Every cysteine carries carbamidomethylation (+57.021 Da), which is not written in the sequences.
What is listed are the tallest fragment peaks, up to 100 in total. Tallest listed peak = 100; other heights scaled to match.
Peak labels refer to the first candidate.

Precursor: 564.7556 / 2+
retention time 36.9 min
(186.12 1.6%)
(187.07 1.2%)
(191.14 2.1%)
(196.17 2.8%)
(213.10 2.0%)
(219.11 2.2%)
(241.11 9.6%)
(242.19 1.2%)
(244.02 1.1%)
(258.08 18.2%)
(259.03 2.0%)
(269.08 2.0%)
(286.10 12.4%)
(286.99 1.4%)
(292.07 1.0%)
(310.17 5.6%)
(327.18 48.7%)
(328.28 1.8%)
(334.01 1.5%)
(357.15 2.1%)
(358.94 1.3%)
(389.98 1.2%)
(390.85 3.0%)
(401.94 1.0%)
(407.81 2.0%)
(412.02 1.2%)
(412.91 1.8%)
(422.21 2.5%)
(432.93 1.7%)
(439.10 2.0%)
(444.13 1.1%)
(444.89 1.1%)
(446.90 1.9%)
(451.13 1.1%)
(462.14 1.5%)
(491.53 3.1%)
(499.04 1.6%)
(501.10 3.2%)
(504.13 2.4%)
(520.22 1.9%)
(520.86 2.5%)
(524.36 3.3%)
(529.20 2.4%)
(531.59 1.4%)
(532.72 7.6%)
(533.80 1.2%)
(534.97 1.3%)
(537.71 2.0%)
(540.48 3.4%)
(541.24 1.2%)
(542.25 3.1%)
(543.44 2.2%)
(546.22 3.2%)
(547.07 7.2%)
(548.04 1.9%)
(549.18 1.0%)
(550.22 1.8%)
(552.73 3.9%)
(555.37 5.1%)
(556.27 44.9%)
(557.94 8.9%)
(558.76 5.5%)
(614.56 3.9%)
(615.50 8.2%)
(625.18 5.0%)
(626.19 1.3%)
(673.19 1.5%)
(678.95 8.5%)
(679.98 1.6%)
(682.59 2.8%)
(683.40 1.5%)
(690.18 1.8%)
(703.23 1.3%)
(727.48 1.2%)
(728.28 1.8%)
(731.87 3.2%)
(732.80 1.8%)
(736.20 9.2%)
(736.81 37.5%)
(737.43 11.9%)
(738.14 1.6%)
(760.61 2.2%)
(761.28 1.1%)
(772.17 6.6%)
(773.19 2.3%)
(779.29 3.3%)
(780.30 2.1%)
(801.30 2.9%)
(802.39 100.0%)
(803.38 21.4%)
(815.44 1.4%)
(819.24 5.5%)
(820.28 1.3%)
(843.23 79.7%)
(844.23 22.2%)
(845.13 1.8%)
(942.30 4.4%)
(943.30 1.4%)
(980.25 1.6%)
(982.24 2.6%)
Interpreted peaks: 258.08 -> a2, 286.10 -> b2, 310.17 -> y2, 357.15 -> b3, 439.10 -> y3, 504.13 -> b4, 625.18 -> y5, 626.19 -> y5 13C, 772.17 -> y6, 773.19 -> y6 13C, 801.30 -> b7-H2O, 819.24 -> b7, 820.28 -> b7 13C, 843.23 -> y7, 844.23 -> y7 13C, 942.30 -> y8, 943.30 -> y8 13C, 982.24 -> b8
Proposed peptides:
- WVAM(ox)GEEYK	0.99
Modified residues: oxidation on M4 | Formula: C51H73N11O16S | Monoisotopic mass: 1127.4957 Da | Intensity explained: 28% | Cleavages seen: 7 of 8 | Protein: Pyruvate formate-lyase 1-activating enzyme (pflA, P0A9N6) | Species: Escherichia coli | Observed mass: 1127.497 Da

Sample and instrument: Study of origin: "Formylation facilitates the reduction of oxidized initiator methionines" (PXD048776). The sample derives from Escherichia coli. Sample details: method: C18 nanoLC, Orbitrap Fusion Lumos, positive mode, DDA CID. Proteolysis: trypsin. Peptides were fragmented with CID. The fragment scans are low resolution (about ±0.5 m/z).